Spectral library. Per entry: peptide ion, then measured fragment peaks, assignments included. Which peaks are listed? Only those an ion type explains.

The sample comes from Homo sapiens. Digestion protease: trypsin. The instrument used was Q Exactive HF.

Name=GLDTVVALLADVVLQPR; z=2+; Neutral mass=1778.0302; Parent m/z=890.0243
#mz	Height	Annotation
143.118	7	a2
171.113	20	b2
175.119	26	y1
217.081	10	internal DT
255.146	19	y2-NH3
272.172	73	y2
286.139	19	b3
369.179	28	b4-H2O
387.187	20	b4
399.227	6	internal LADV
400.231	50	y3
440.249	6	y8-H2O^2
468.246	26	b5-H2O
486.257	19	b5
513.312	32	y4
585.329	6	b6
612.383	26	y5
638.350	8	b7-H2O
656.358	18	b7
711.453	63	y6
751.431	9	b8-H2O
769.439	19	b8
826.478	50	y7
882.517	7	b9
897.515	100	y8
1010.601	86	y9
1123.673	54	y10
1194.724	88	y11
1293.794	80	y12
Conf.: 0.99